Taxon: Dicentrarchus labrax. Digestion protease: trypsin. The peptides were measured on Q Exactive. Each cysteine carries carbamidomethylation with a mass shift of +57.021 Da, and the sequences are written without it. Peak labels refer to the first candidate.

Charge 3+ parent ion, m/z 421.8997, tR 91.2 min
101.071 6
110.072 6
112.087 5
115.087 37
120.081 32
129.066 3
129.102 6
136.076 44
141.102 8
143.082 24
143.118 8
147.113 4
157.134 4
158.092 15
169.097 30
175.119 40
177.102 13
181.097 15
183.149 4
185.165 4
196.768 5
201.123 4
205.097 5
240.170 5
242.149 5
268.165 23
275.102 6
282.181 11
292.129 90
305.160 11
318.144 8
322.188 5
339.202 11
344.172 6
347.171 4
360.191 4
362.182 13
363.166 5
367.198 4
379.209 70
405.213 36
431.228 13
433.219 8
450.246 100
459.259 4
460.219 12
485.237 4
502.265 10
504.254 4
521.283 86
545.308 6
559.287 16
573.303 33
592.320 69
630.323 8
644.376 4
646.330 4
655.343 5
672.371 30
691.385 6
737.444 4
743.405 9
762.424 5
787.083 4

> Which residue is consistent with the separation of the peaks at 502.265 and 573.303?
The observed gap, 71.038, agrees with the residue mass of alanine (A), 71.037.

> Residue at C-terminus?
The residue is arginine (R).

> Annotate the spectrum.
101.071 -> immonium Q, 112.087 -> immonium R-NH3, 115.087 -> internal AA-CO, 120.081 -> immonium F, 129.066 -> internal AG, 136.076 -> immonium Y, 141.102 -> internal PA-CO, 143.082 -> internal AA, 158.092 -> y1-NH3, 169.097 -> internal PA, 175.119 -> y1, 177.102 -> internal GF-CO, 205.097 -> internal GF, 242.149 -> internal QI, 268.165 -> internal PAV, 275.102 -> b2-NH3, 282.181 -> internal IPA, 292.129 -> b2, 305.160 -> y2-NH3, 322.188 -> y2, 339.202 -> internal QIP, 347.171 -> internal AAGF, 362.182 -> y3-NH3, 379.209 -> y3, 405.213 -> b3, 433.219 -> y4-NH3, 450.246 -> y4, 485.237 -> b4-NH3, 502.265 -> b4, 504.254 -> y5-NH3, 521.283 -> y5, 545.308 -> a5, 573.303 -> b5, 592.320 -> y6, 644.376 -> a6, 655.343 -> b6-NH3, 672.371 -> b6, 691.385 -> y7, 743.405 -> b7, 762.424 -> y8

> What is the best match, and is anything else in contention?
YQIPAVAAAGFR
P(correct): 99%